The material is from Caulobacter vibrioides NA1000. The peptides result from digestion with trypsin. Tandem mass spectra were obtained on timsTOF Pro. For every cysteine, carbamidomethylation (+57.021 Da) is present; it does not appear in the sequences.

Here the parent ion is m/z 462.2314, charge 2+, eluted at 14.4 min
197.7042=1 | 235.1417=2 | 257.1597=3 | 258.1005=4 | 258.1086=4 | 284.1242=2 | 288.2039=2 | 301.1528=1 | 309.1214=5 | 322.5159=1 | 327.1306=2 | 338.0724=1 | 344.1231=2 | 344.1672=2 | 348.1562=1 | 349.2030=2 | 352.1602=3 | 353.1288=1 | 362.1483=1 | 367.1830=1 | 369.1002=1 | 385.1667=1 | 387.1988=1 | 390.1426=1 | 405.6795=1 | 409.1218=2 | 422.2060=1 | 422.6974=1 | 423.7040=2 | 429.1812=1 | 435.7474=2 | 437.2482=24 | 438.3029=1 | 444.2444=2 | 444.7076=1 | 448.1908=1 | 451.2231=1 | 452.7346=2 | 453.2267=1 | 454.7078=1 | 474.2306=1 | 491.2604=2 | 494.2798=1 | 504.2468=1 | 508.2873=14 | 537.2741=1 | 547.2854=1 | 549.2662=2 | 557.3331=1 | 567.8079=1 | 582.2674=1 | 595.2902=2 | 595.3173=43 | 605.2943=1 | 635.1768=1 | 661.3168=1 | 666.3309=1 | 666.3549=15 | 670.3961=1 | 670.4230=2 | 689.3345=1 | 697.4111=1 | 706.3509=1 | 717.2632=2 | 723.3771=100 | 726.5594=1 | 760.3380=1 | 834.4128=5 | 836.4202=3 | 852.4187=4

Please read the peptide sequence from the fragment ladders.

A precursor at m/z 462.2314 with charge 2+ means a neutral mass of 922.448 Da.

The y ions, taken from the C-terminus, build up from water plus a proton (19.018):
y ion 437.2482: +418.2304 = unidentified residues
y ion 508.2873: +71.0391 = A
y ion 595.3173: +87.0300 = S
y ion 666.3549: +71.0376 = A
y ion 723.3771: +57.0222 = G
y ion 852.4187: +129.0416 = E
Remaining mass between the last y ion and MH+: 71.04 = A

Putting the steps together: AEGASA[418.2304]. This is not a full sequence.

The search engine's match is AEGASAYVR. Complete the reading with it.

YVR weighs 418.233, for the gap of 418.2304.
Calculated mass 922.451 Da; observed 922.448 Da.

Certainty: 99%
Peaks accounted for: 257.16 (y2-NH3), 258.11 (b3), 437.25 (y3), 453.23 (precursor-H2O^2), 491.26 (y4-NH3), 508.29 (y4), 595.32 (y5), 666.35 (y6), 706.35 (y7-NH3), 723.38 (y7), 834.41 (y8-H2O), 852.42 (y8)